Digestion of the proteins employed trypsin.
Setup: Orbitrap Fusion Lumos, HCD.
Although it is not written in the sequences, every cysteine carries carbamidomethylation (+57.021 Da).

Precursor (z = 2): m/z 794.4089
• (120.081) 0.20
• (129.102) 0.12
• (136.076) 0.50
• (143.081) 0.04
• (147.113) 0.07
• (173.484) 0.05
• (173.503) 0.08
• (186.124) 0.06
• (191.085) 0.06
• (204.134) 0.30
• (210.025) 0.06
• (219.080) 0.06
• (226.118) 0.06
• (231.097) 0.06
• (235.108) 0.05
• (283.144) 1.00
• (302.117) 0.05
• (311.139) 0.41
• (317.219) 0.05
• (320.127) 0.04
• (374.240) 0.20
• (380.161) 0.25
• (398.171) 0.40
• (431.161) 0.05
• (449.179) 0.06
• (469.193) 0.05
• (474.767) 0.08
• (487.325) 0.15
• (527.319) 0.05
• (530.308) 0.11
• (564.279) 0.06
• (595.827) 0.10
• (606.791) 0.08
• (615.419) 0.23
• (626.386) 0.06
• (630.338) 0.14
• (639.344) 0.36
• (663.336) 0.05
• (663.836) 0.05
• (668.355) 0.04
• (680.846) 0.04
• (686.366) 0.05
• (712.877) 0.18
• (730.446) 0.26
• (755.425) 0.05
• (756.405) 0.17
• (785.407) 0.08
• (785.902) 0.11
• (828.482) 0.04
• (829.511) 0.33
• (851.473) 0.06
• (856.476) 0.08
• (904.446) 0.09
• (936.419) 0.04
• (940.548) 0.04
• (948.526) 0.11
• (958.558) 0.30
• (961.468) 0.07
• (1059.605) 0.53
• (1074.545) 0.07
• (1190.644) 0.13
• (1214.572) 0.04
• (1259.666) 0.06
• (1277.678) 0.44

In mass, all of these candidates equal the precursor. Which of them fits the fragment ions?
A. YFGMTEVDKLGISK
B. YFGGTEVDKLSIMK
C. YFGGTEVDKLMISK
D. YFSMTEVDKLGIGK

D fits best.

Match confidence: 99%
Ion assignments: Imm-F 120.081 | y1-H2O 129.102 | Imm-Y 136.076 | y1 147.113 | y2-H2O 186.124 | SM-CO internal 191.085 | y2 204.134 | SM internal 219.080 | TE internal 231.097 | FS internal 235.108 | a2 283.144 | SMT-H2O internal 302.117 | b2 311.139 | y3 317.219 | SMT internal 320.127 | y4 374.240 | b3-H2O 380.161 | b3 398.171 | y5 487.325 | y10++ 530.308 | y11++ 595.827 | y6 615.419 | y12-H2O++ 630.338 | y12++ 639.344 | y13++ 712.877 | y7 730.446 | parent-H2O++ 785.407 | parent-NH3++ 785.902 | y8 829.511 | y9-H2O 940.548 | y9 958.558 | y10 1059.605 | y11 1190.644 | b10 1214.572 | y12-H2O 1259.666 | y12 1277.678